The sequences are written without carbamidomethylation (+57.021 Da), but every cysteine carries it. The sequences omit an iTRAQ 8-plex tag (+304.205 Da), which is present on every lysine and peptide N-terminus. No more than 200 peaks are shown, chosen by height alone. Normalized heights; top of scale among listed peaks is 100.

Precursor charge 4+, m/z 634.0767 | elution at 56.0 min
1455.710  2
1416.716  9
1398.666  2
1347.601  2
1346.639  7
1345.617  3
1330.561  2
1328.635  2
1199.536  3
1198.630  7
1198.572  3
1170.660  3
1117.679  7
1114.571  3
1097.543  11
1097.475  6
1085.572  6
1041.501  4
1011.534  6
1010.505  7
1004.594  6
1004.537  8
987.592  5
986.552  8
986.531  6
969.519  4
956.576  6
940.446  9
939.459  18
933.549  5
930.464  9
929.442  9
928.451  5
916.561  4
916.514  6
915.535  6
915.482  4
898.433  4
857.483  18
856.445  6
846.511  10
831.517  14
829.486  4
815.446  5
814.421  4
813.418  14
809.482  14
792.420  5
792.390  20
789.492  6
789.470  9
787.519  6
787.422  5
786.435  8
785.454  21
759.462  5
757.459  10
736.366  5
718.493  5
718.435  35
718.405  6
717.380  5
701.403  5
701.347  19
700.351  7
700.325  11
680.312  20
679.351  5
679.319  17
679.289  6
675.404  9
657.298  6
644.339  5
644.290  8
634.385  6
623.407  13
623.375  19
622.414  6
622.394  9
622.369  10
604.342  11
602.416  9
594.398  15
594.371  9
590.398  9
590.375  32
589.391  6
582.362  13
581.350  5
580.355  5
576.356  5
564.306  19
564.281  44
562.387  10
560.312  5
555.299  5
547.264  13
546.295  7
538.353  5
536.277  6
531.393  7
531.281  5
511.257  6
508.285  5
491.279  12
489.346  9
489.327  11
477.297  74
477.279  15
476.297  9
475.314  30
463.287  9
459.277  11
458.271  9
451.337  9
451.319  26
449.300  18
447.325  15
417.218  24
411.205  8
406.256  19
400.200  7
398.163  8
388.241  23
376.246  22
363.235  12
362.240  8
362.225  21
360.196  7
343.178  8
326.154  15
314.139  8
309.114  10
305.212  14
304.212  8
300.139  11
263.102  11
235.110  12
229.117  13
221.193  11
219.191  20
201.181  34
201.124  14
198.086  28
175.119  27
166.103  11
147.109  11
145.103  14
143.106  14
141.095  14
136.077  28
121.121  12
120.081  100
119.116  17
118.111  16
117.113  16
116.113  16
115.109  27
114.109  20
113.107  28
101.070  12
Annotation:
ion	m/z
y(1)	175.119
y(3)	360.196
y(4)	417.218
y(5)	564.281
y(6)	679.319
y(7)	792.390
y(8)	939.459
y(9)	1010.505
y(10)	1097.543
y(11)	1198.572
y(13)	1416.716
b(1)	406.256
b(2)	477.297
b(3)	590.375
b(4)	718.435
b(5)	789.470
b(6)	846.511
y(3)-17	343.178
y(4)-17	400.200
y(5)-17	547.264
y(12)-17	1328.635
y(13)-18	1398.666
y(13)-17^2+	700.325
b(2)-18	459.277
b(4)-17	701.403
b(7)-17	916.514
b(8)-18	986.552
b(10)-18	1170.660
a(2)	449.300
a(3)	562.387
immonium Q	101.070
tag ion	305.212
reporter ion	113.107
reporter ion	114.109
reporter ion	115.109
reporter ion	116.113
reporter ion	117.113
reporter ion	118.111
reporter ion	119.116
reporter ion	121.121
Best candidate: TAIQAGSALAFTSAFIDFGGQR
Chance of being right: 0.99
Next best: none
PTMs: only the fixed ones; Molecular formula: C107[13C]7H177N30[15N]O34; Calculated mass: 2532.3279 Da; Bonds covered: 17 of 21; Taxon: Arachis hypogaea

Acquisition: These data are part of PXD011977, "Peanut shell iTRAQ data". The analysed material came from Arachis hypogaea. Sample details: run type: fraction series; material: shell; extract: high-pH reversed-phase peptide fraction; itraq channels: mixed treatment conditions. Enzyme used for proteolysis: trypsin. The instrument in this experiment was TripleTOF 5600.